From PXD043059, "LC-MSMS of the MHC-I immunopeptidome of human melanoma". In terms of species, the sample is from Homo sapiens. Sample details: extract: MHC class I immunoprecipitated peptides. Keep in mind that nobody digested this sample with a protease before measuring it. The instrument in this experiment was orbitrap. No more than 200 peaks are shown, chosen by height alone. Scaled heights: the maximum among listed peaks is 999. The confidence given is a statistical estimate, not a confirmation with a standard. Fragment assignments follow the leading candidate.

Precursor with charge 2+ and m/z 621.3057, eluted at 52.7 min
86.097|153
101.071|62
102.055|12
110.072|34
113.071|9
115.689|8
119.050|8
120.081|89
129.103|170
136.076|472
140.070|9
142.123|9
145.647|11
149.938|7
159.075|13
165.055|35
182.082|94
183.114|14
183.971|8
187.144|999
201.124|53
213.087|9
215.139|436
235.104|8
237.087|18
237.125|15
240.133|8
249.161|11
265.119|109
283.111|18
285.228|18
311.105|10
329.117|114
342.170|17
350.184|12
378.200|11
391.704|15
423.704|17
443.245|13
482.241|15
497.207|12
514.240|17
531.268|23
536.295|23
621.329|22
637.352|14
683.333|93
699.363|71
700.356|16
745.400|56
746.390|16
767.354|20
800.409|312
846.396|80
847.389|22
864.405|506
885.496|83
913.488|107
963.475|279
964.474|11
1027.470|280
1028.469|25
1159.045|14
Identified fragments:
182.082 → y1
329.117 → y2
497.207 → y4
767.354 → y6
864.405 → y7
1027.470 → y8
514.240 → y8++
215.139 → b2
378.200 → b3
745.400 → b6
913.488 → b8
265.119 → y2-CH4SO
311.105 → y2-H2O
800.409 → y7-CH4SO
963.475 → y8-CH4SO
482.241 → y8-CH4SO++
187.144 → a2
885.496 → a8
531.268 → internal-YPRN
536.295 → internal-PRNPA
683.333 → internal-PRNPAM[Oxidation]
86.097 → imm L/I
136.076 → imm Y
964.474 → y8-CH4SO isotope
1028.469 → y8 isotope
Best match: TIYPRNPAM[Oxidation]Y (almost certain, 99%)
Modified residues: oxidation on M9
Chemical formula: C56H84N14O16S
Precursor mass error: +4.7 ppm
Explained intensity: 81%
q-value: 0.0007
Protein match: E3 ubiquitin-protein ligase XIAP (XIAP, P98170)
Location: 152-161
Measured neutral mass: 1240.597 Da